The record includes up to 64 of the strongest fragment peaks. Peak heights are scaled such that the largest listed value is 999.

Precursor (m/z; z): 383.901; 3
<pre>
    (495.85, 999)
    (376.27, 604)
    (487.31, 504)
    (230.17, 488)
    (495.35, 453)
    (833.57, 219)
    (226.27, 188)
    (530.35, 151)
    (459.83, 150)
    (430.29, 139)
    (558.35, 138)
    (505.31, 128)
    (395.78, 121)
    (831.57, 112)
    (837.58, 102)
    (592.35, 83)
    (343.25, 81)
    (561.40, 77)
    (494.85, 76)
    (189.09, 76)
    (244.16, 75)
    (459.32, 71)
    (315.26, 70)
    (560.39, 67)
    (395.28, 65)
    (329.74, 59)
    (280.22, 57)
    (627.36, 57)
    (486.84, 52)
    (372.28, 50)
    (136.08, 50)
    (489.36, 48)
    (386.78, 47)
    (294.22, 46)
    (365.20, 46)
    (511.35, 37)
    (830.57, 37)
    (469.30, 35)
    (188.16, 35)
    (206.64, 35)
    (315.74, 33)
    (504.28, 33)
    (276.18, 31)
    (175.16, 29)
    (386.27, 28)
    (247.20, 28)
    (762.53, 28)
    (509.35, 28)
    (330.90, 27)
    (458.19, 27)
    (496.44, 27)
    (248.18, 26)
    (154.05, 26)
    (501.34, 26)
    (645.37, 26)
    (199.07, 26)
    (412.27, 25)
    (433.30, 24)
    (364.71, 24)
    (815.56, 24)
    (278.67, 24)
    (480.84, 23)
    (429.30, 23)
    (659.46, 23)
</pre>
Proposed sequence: (tmt)-ISGASEK(tmt)
Chance of being right: 99%
Mods: a TMT 6/10/11-plex tag on the N-terminus and a TMT 6/10/11-plex tag on K7
Calculated monoisotopic mass: 1148.6807 Da
Explained intensity: 40%
Bonds covered: 6 of 6
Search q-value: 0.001
Measured neutral mass: 1148.681 Da
Stretches of unproven order: none
Ions assigned:
m/z 376.27: y1+
m/z 487.31: b3+
m/z 230.17: intact tag
m/z 530.35: a4+
m/z 430.29: b2+
m/z 558.35: b4+
m/z 505.31: y2+
m/z 592.35: y3+
m/z 343.25: b1+
m/z 244.16: y2-H2O++
m/z 315.26: a1+
m/z 627.36: b5-H2O+
m/z 469.30: b3-H2O+
m/z 645.37: b5+
m/z 412.27: b2-H2O+

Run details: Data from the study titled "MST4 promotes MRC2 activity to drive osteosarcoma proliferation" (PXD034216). The sample material stems from Homo sapiens. The sample: strain: SaOS-2; material: osteosarcoma cells; tmt mix: MST4 overexpression and empty vector control, three replicates each. enzyme=trypsin. Tandem mass spectra were obtained on Orbitrap Fusion by means of HCD fragmentation.